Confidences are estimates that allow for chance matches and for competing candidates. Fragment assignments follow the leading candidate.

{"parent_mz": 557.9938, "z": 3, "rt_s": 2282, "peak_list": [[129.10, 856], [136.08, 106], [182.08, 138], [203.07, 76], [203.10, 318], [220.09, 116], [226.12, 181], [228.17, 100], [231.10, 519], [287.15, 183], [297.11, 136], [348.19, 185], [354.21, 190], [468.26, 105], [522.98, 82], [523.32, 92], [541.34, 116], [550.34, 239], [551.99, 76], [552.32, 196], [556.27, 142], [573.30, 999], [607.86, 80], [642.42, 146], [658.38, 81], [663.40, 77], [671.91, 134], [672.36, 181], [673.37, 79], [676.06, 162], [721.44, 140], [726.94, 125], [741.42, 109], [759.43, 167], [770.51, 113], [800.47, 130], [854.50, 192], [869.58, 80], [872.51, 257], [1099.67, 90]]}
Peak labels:
220.09 → y2
348.19 → y3
573.30 → y5
287.15 → y5^2+
800.47 → y7
607.86 → y11^2+
671.91 → y12^2+
721.44 → y13^2+
231.10 → b2
658.38 → b6
759.43 → b7
872.51 → b8
1099.67 → b10
550.34 → b10^2+
726.94 → b13^2+
203.07 → y2-NH3
556.27 → y5-NH3
663.40 → y12-NH3^2+
741.42 → b7-H2O
854.50 → b8-H2O
541.34 → b10-H2O^2+
203.10 → a2
551.99 → parent-H2O^3+
552.32 → parent-NH3^3+
226.12 → int(PQ)
228.17 → int(VK)
354.21 → int(PQK)
468.26 → int(PQKN)
Possible peptides:
* TEVKTVTIKVPQKNS (0.99)
Modified residues: none
Theoretical neutral mass: 1670.9567 Da
Mass error: +1.7 ppm
Bonds covered: 9 of 14
Protein match: Aldehyde dehydrogenase X, mitochondrial (ALDH1B1, P30837)
Order not shown by the fragments: T1-E2, T5-V6, K9-V10, P11-Q12, N14-S15

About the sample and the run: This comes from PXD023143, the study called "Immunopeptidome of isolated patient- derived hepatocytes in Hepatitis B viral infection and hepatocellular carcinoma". In terms of species, the sample is from Homo sapiens. Sample conditions: extract: HLA-I bound peptides (immunoprecipitation). Protease: none. Fragmentation: HCD; instrument: Orbitrap Fusion Lumos.